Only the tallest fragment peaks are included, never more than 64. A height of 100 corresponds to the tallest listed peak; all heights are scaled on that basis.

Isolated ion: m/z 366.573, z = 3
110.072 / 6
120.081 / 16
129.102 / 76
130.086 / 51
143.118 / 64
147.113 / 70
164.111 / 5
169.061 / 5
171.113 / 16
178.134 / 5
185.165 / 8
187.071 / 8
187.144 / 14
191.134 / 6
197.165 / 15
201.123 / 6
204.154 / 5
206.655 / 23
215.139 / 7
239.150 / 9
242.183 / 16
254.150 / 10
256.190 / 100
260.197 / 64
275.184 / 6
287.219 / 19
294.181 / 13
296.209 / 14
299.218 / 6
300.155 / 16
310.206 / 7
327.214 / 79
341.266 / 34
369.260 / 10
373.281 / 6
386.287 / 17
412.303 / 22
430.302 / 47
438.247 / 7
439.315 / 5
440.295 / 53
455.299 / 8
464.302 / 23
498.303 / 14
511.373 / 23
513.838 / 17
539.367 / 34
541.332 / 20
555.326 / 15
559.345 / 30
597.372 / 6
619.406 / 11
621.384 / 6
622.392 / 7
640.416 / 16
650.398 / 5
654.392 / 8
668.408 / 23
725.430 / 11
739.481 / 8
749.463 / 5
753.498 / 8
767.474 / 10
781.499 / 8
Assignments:
y1-H2O: 129.102
y1-NH3: 130.086
a1: 143.118
y1: 147.113
b2^2+: 164.111
internal EG-H2O: 169.061
b1: 171.113
internal EG: 187.071
y3^2+: 187.144
y2: 260.197
a2: 299.218
internal EGI: 300.155
b2: 327.214
internal RIV: 369.260
y3: 373.281
a3: 412.303
y4: 430.302
b3: 440.295
y8-H2O^2+: 455.299
y8^2+: 464.302
internal RIVE: 498.303
a4: 511.373
b4: 539.367
y5-H2O: 541.332
y5: 559.345
a5: 640.416
b5-H2O: 650.398
b5: 668.408
b6: 725.430
Possible peptides:
1) (ac)-KRIVEGILK: 99%
Mods: acetylation on the N-terminus | Formula: C50H92N14O13 | Calculated monoisotopic mass: 1096.6968 Da | Share of listed intensity explained: 64% | From protein: Elongin-B (ELOB, Q15370) | Location: 28-36 | Species: Homo sapiens | Observed mass: 1096.697 Da

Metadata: Sample: Homo sapiens. Peptide fragmentation: HCD.